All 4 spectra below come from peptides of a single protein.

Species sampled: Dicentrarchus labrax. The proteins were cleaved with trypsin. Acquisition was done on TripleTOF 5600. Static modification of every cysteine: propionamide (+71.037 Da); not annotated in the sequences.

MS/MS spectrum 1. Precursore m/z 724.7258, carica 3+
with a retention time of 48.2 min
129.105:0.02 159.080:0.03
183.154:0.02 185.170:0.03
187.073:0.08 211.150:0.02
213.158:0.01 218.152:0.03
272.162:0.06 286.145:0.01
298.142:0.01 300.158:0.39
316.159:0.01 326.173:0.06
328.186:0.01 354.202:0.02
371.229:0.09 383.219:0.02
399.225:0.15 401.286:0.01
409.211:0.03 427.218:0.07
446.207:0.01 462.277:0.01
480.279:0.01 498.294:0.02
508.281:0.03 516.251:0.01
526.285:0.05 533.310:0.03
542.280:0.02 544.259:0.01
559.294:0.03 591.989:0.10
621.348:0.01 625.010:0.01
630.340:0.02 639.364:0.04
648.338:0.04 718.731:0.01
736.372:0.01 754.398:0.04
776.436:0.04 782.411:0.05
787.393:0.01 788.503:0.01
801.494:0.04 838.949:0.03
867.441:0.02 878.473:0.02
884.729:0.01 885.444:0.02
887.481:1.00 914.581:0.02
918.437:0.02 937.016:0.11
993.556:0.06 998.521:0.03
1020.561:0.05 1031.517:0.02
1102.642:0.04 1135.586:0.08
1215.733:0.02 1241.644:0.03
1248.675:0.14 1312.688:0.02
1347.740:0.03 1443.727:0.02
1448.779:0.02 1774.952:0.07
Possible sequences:
  GELVPLDTVLDMIKDAMIAK, 99%
Marked peaks: 887.481: y(16)++, 300.158: b(3), 399.225: b(4), 1248.675: y(11), 937.016: y(17)++, 371.229: a(4), 1135.586: y(10), 187.073: b(2), 427.218: internal-PLDT, 993.556: y(18)++, 272.162: a(3), 326.173: internal-PLD, 526.285: internal-PLDTV, 1020.561: y(9), 782.411: y(14)++, 776.436: y(7), 648.338: y(6), 533.310: y(5), 559.294: y(10)-H2O++, 838.949: y(15)++, 218.152: y(2), 1347.740: y(12), 878.473: y(16)-H2O++, 1448.779: y(13), 625.010: y(17)+++, 446.207: internal-KDAM, 718.731: parent-H2O+++, 316.159: y(6)-NH3++, 328.186: internal-VLD, 462.277: y(4)

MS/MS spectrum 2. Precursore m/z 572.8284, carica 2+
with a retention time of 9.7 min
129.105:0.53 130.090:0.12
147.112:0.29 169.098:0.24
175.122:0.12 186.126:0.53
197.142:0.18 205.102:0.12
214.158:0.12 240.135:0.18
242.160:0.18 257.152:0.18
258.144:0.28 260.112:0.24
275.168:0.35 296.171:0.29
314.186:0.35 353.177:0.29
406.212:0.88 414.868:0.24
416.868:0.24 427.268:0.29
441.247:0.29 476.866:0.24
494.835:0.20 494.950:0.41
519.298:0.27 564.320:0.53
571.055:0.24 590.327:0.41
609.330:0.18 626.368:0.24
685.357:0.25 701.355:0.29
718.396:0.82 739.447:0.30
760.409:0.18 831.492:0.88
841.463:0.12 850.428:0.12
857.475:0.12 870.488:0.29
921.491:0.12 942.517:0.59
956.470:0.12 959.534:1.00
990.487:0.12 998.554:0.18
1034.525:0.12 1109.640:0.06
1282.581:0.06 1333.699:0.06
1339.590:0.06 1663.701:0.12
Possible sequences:
  GKQLQAIMQK, 99%
Marked peaks: 959.534: y(8), 406.212: y(3), 831.492: y(7), 718.396: y(6), 942.517: y(8)-NH3, 129.105: y(1)-H2O, 186.126: b(2), 564.320: parent-NH3++, 590.327: y(5), 275.168: y(2), 314.186: b(3), 739.447: b(7), 870.488: b(8), 147.112: y(1), 296.171: b(3)-H2O, 427.268: b(4), 441.247: internal-QLQA, 701.355: y(6)-NH3, 258.144: y(2)-NH3, 519.298: y(4), 169.098: b(2)-NH3, 626.368: b(6), 609.330: b(6)-NH3, 998.554: b(9)

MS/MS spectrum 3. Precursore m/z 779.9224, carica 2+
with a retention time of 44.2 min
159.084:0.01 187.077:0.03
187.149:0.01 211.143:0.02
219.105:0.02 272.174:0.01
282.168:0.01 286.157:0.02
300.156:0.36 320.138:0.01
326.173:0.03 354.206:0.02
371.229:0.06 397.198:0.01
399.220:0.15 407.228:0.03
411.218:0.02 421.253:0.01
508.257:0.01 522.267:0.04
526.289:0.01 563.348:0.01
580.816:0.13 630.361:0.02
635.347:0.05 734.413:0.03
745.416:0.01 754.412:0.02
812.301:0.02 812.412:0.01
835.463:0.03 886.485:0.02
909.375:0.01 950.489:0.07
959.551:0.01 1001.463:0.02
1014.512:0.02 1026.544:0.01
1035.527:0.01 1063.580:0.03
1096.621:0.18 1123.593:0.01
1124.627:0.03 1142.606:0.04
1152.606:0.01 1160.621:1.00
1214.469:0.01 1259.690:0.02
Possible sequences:
  GELVPLDTVLDM[Oxidation]IK, 99%
Marked peaks: 1160.621: y(10), 300.156: b(3), 1096.621: y(10)-CH4SO, 399.220: b(4), 580.816: y(10)++, 950.489: y(8), 371.229: a(4), 635.347: y(5), 522.267: y(4), 1142.606: y(10)-H2O, 835.463: y(7), 1124.627: a(11), 1063.580: y(9), 407.228: y(3), 734.413: y(6), 326.173: internal-PLD, 211.143: internal-PL, 630.361: y(11)++, 886.485: y(8)-CH4SO, 1259.690: y(11), 526.289: internal-PLDTV, 1152.606: b(11)

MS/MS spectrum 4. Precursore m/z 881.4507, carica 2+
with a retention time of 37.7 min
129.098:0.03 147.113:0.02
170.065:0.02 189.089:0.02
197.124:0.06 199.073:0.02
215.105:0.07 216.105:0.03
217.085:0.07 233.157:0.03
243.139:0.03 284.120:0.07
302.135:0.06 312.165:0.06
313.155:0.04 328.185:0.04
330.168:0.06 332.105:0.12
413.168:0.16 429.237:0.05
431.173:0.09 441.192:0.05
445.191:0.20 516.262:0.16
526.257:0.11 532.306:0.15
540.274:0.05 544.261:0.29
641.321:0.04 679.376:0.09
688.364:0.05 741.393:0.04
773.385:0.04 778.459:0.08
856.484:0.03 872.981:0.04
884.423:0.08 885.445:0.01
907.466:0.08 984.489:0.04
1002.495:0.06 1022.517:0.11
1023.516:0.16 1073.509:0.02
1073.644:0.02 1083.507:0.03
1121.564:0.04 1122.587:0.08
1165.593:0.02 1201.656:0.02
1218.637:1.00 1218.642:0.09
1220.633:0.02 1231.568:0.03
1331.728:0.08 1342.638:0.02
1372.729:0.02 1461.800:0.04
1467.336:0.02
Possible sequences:
  VDSELPVDEVFSQVAK, 99%
Marked peaks: 1218.637: y(11), 544.261: b(5), 445.191: internal-DSEL, 413.168: b(4)-H2O, 532.306: y(5), 526.257: b(5)-H2O, 1022.517: y(9), 679.376: y(6), 431.173: b(4), 1331.728: y(12), 778.459: y(7), 215.105: b(2), 284.120: b(3)-H2O, 302.135: b(3), 330.168: internal-SEL, 1121.564: y(10), 641.321: b(6), 1083.507: b(10), 147.113: y(1)

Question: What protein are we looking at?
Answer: Adenylate kinase isoenzyme 1 (AK1, A0A8C4DBM1).

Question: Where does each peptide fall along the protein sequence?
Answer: GKQLQAIMQK (73-82), GELVPLDTVLDMIK (83-96), GELVPLDTVLDMIKDAMIAK (83-102), VDSELPVDEVFSQVAK (192-207).

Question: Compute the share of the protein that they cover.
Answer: The peptides include 46 of the 212 residues of the protein (22%).